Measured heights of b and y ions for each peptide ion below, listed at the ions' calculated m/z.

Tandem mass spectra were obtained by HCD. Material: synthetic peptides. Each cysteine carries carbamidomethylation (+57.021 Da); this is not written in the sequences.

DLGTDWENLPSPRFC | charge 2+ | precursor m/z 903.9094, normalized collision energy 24
179.048 3 y1
229.118 5 b2
286.140 3 b3
326.117 3 y2
387.187 4 b4
502.214 5 b5
579.271 20 y4
666.303 7 y5
688.294 5 b6
761.343 1 y12(2+)
763.356 100 y6
789.854 5 y13(2+)
814.889 2 b14(2+)
817.336 6 b7
876.440 10 y7
931.379 5 b8
990.483 13 y8
1044.463 26 b9
1119.525 10 y9
1228.548 2 b11
1305.604 5 y10
1420.631 5 y11
1481.702 1 b13
1578.701 2 y13

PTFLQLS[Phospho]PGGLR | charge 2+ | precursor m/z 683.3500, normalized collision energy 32
175.119 33 y1
199.108 38 b2
288.203 12 y2
345.224 7 y3
346.176 48 b3
459.260 21 b4
499.299 100 y5
587.319 21 b5
666.297 27 y6
700.403 7 b6
779.381 17 y7
1020.524 24 y9
1167.592 22 y10
1268.640 10 y11

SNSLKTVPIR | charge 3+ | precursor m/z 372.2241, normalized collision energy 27
175.119 16 y1
193.132 24 y3(2+)
202.082 11 b2
288.203 10 y2
289.114 4 b3
357.237 6 y6(2+)
385.256 100 y3
402.198 3 b4
413.779 1 y7(2+)
457.295 11 y8(2+)
484.324 7 y4
514.317 4 y9(2+)
530.293 5 b5
585.372 19 y5
631.341 16 b6
713.467 6 y6

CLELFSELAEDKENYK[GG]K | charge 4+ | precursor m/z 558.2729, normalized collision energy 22
147.113 1 y1
274.122 2 b2
389.251 1 y2
403.165 5 b3
413.539 5 y9(3+)
451.233 14 y10(3+)
462.251 1 y6(2+)
494.247 2 y11(3+)
516.249 12 b4
519.764 8 y7(2+)
523.258 6 y12(3+)
552.314 4 y3
572.281 2 y13(3+)
584.286 30 y8(2+)
619.804 100 y9(2+)
663.317 11 b5
666.357 1 y4
676.346 46 y10(2+)
740.868 12 y11(2+)
750.349 5 b6
784.384 12 y12(2+)
879.392 19 b7
992.476 2 b8

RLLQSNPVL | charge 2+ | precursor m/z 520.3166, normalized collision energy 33
132.102 3 y1
256.171 8 b4(2+)
270.192 1 b2
328.223 6 y3
356.709 5 b6(2+)
383.277 6 b3
405.235 4 b7(2+)
511.335 12 b4
598.367 5 b5
712.410 100 b6
908.531 3 b8

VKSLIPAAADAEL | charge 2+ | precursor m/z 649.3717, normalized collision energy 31
132.102 33 y1
228.171 15 b2
261.145 13 y2
315.203 7 b3
332.182 5 y3
355.234 2 b7(2+)
390.753 6 b8(2+)
426.271 5 b9(2+)
428.287 17 b4
447.209 2 y4
483.785 18 b10(2+)
519.303 5 b11(2+)
541.371 92 b5
583.824 5 b12(2+)
589.283 5 y6
638.424 3 b6
660.320 2 y7
709.461 11 b7
757.373 100 y8
780.498 17 b8
851.535 13 b9
870.457 4 y9
966.562 25 b10
1037.599 30 b11
1166.642 18 b12

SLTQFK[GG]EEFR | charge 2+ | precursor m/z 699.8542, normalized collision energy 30
175.119 15 y1
201.123 38 b2
302.171 13 b3
322.187 24 y2
411.709 2 y5(2+)
430.230 3 b4
451.230 15 y3
485.243 13 y6(2+)
549.272 5 y7(2+)
577.298 4 b5
580.273 36 y4
599.796 39 y8(2+)
656.338 3 y9(2+)
822.410 58 y5
969.479 100 y6
1097.537 39 y7
1198.585 47 y8